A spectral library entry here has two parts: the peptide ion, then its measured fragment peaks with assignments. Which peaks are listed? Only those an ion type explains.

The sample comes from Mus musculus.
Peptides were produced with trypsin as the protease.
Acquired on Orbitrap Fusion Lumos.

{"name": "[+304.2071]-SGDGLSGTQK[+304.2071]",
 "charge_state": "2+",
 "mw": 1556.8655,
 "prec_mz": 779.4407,
 "peak_list": [[305.213, 46, "cleaved tag"], [364.250, 12, "a1+"], [392.245, 39, "b1+"], [449.267, 7, "b2+"], [451.319, 72, "y1+"], [561.367, 5, "y2-H2O+"], [562.351, 14, "y2-NH3+"], [564.294, 100, "b3+"], [579.378, 39, "y2+"], [621.315, 35, "b4+"], [680.424, 23, "y3+"], [706.405, 32, "a5+"], [734.399, 53, "b5+"], [737.446, 42, "y4+"], [793.436, 7, "a6+"], [803.421, 6, "b6-H2O+"], [806.469, 8, "y5-H2O+"], [821.431, 36, "b6+"], [824.477, 58, "y5+"], [860.443, 6, "b7-H2O+"], [878.452, 16, "b7+"], [937.560, 9, "y6+"], [951.508, 8, "a8+"], [961.491, 7, "b8-H2O+"], [976.575, 8, "y7-H2O+"], [979.500, 25, "b8+"], [994.583, 87, "y7+"], [1089.550, 11, "b9-H2O+"], [1107.557, 29, "b9+"], [1109.613, 5, "y8+"], [1166.630, 18, "y9+"]]}
Confidence: 0.99